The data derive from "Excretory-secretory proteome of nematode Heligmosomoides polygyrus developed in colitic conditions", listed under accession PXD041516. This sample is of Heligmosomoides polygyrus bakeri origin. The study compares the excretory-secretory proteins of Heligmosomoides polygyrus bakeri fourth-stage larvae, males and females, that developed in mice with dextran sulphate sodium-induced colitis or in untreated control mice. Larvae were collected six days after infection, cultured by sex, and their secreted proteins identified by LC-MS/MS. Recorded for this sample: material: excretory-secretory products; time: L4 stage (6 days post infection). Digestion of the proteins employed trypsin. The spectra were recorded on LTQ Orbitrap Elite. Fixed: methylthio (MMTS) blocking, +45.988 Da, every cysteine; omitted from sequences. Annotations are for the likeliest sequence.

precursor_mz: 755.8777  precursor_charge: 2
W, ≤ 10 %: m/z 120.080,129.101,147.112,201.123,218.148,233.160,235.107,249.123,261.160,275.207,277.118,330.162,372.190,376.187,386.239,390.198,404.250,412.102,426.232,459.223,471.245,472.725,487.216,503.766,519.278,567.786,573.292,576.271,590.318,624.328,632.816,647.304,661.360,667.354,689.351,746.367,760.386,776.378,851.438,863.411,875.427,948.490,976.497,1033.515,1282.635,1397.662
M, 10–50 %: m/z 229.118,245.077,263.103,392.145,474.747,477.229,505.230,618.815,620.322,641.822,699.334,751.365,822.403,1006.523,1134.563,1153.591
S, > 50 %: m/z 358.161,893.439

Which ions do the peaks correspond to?
m/z 120.08: F immonium
m/z 129.10: y1-H2O
m/z 147.11: y1
m/z 201.12: a2
m/z 229.12: b2
m/z 245.08: internal-DE
m/z 249.12: internal-EF-CO
m/z 261.16: internal-FI
m/z 275.21: y2
m/z 277.12: internal-EF
m/z 330.16: a3
m/z 358.16: b3
m/z 376.19: y6²⁺
m/z 386.24: y3-H2O
m/z 392.15: internal-DEF
m/z 404.25: y3
m/z 487.22: b4-H2O
m/z 503.77: y9²⁺
m/z 505.23: b4
m/z 519.28: y4
m/z 620.32: y5
m/z 632.82: y11-H2O²⁺
m/z 641.82: y11²⁺
m/z 661.36: a6
m/z 689.35: b6
m/z 699.33: y12²⁺
m/z 751.37: y6
m/z 760.39: b7
m/z 822.40: y7
m/z 875.43: y8-H2O
m/z 893.44: y8
m/z 1006.52: y9
m/z 1153.59: y10
m/z 1282.64: y11
m/z 1397.66: y12

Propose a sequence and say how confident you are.
IDEFIAAMTDEKK - secure

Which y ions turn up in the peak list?
y1, y2, y3, y4, y5, y6, y7, y8, y9, y10, y11 and y12.